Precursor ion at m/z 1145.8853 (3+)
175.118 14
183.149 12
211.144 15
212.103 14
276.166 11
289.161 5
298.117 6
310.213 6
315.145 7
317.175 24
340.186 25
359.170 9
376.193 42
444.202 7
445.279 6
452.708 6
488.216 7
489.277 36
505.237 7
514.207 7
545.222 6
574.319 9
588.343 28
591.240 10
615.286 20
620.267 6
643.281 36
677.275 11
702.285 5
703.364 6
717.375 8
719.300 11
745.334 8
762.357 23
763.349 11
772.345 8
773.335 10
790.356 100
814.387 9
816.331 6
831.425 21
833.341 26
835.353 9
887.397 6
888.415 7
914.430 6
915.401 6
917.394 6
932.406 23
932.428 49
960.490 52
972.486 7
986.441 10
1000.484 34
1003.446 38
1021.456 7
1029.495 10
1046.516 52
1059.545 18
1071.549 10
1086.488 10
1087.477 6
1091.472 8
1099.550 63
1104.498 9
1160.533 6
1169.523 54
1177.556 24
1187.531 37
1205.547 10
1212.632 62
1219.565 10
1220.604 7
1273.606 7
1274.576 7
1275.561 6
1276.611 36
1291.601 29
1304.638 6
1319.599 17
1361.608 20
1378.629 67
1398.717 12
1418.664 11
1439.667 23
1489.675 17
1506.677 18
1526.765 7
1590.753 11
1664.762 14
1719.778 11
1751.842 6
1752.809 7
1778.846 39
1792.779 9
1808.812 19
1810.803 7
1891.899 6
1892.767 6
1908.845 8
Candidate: LYNDHFPLVIWQTGSGTQSNMNTNEVISNR
Probability correct: 0.99
Other candidates: nothing close
Modifications: none | Molecular formula: C149H227N43O49S | Theoretical neutral mass: 3434.6314 Da | Matched intensity: 53% | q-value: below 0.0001 | Order not shown by the fragments: L1-H5, G14-S15, G16-T17, N22-T23
Peak assignments: 790.356 (b(6)); 1378.629 (y(12)); 1099.550 (b(9)); 1212.632 (b(10)); 1046.516 (y(9)); 376.193 (y(3)); 643.281 (b(5)); 489.277 (y(4)); 1000.484 (b(8)); 1291.601 (y(11)); 588.343 (y(5)); 1177.556 (y(10)); 762.357 (a(6)); 831.425 (y(7)); 615.286 (a(5)); 1361.608 (y(12)-17); 1808.812 (y(17)); 1506.677 (y(13)); 1489.675 (y(13)-17); 211.144 (int. PL); 1664.762 (y(15)); 175.118 (y(1)); 183.149 (int. PL-28); 1398.717 (b(11)); 1029.495 (b(18)^2); 1071.549 (a(9)); 814.387 (y(7)-17); 359.170 (y(3)-17); 745.334 (y(13)-17^2); 717.375 (y(6)); 772.345 (b(6)-18); 444.202 (b(7)^2); 488.216 (b(4)-18); 315.145 (int. WQ); 1274.576 (y(11)-17); 1273.606 (y(11)-18); 972.486 (a(8)); 1526.765 (b(12)); 887.397 (b(7)); 1160.533 (y(10)-17); 310.213 (int. PLV); 289.161 (y(2))

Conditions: The sample: organism: Cuerna striata; material: spermatostyles (pooled from several males); extract: SDS-PAGE gel slice, in-gel tryptic digest; fraction: gel slice 3. Protein cleavage by trypsin. MS used: Orbitrap Fusion Lumos.